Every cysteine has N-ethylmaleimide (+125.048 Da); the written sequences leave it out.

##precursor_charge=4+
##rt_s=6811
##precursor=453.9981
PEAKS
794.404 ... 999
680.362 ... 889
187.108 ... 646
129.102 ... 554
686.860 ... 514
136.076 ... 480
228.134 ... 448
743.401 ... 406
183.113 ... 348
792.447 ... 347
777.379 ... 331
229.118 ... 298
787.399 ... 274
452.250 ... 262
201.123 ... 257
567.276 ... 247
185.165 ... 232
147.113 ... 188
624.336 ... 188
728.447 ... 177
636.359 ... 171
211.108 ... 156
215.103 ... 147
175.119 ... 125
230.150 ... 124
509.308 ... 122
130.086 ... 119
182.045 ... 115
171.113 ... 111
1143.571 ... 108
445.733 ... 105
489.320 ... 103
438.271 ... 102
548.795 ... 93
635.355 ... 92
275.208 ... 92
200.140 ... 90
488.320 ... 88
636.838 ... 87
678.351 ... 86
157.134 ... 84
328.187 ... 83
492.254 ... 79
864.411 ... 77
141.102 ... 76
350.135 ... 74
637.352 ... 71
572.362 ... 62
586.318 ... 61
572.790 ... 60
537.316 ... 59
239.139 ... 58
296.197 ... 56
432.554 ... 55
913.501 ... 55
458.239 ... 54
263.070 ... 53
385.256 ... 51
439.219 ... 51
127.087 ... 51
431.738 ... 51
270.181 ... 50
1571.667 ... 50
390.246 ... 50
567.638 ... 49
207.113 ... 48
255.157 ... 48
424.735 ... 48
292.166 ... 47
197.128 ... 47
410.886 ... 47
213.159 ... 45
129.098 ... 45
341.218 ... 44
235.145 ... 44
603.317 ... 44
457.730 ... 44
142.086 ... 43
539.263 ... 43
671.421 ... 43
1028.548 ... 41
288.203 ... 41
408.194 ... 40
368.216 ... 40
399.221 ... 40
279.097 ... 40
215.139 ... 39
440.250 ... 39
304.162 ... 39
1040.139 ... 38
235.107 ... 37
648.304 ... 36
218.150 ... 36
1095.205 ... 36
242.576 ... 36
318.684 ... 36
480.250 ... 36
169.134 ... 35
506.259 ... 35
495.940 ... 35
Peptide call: LDVITKDQLYDAYKK (secure, 99%)
Molecular formula: C83H133N19O26 | Calculated monoisotopic mass: 1811.9669 Da | Explained intensity: 34% | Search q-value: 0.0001 | Precursor neutral mass: 1811.963 Da | Residues whose order the peaks leave open: L1-D2, T5-K6
Fragment ions:
- y1-H2O, 129.102
- y1-NH3, 130.086
- immonium Y, 136.076
- y1, 147.113
- a2, 201.123
- b2-H2O, 211.108
- b2, 229.118
- y4++, 255.157
- y2, 275.208
- y5-NH3++, 304.162
- b3, 328.187
- internal-YDA, 350.135
- y3, 438.271
- y11+++, 458.239
- y12+++, 495.940
- y8-NH3++, 506.259
- y4, 509.308
- b10-H2O++, 586.318
- y5, 624.336
- y11-NH3++, 678.351
- y11++, 686.860
- y12++, 743.401
- y6, 787.399
- b8, 913.501
- y8, 1028.548
- y9, 1143.571

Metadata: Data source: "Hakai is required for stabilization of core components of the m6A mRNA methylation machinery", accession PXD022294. Sample origin: Drosophila melanogaster. Experimental condition: strain: S2R+; material: cells; genotype: control knockdown (lacZ dsRNA). Digestion protease: trypsin. Fragmentation by HCD; spectra measured on Q Exactive Plus.